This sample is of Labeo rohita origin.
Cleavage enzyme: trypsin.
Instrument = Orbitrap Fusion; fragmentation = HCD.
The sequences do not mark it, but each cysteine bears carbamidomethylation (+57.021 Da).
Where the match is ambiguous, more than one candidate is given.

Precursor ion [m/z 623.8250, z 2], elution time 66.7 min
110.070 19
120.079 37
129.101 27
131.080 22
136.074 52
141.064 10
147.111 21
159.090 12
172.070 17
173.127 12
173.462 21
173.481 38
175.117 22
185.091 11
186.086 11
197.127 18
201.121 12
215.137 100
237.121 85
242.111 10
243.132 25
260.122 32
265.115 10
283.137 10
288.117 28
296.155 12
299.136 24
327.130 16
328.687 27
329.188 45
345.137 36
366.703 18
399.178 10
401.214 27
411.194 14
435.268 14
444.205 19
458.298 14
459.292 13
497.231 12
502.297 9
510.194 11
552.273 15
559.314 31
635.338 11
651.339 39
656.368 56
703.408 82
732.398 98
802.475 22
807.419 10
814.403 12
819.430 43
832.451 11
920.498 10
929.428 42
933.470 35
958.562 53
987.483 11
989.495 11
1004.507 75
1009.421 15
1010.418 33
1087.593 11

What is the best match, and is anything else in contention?
EIANSPAELFR (0.99)

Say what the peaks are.
y1: 175.12
y3: 435.27
y6: 732.40
y6++: 366.70
y7: 819.43
y8: 933.47
y9: 1004.51
b2: 243.13
y7-H2O++: 401.21
y9-NH3: 987.48
b3-H2O: 296.16
b5-H2O: 497.23
a2: 215.14
Imm-F: 120.08

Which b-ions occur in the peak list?
b2.

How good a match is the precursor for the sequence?
The calculated m/z is 623.8250, so the error is +0.1 ppm.